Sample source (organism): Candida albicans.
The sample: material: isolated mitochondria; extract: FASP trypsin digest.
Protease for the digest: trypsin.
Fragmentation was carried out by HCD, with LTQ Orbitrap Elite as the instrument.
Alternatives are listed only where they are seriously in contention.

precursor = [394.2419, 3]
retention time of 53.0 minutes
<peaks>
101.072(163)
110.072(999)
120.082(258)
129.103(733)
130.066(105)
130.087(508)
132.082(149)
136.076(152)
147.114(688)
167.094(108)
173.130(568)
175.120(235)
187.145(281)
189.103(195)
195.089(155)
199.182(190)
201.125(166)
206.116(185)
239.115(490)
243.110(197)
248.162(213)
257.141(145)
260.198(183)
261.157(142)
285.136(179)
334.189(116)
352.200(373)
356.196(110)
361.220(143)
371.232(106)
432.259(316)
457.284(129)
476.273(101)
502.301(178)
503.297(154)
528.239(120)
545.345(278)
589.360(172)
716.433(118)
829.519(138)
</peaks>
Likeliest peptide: LTHITLNQIK
Conf.: near certain
Modified residues: none
Theoretical neutral mass: 1179.6976 Da
Explained intensity: 47%
Bond coverage: 5 of 9
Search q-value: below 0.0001
Protein match: Uncharacterized protein (CAALFM_C112250CA, Q5A3N2)
Position in protein: 337-346
Precursor neutral mass: 1179.704 Da
Identified fragments:
immonium Q: 101.072
immonium H: 110.072
y1-H2O: 129.103
y1-NH3: 130.087
y1: 147.114
a2: 187.145
y2: 260.198
b3-H2O: 334.189
b3: 352.200
internal LNQ: 356.196
y3-NH3: 371.232
y4: 502.301
y6: 716.433
y7: 829.519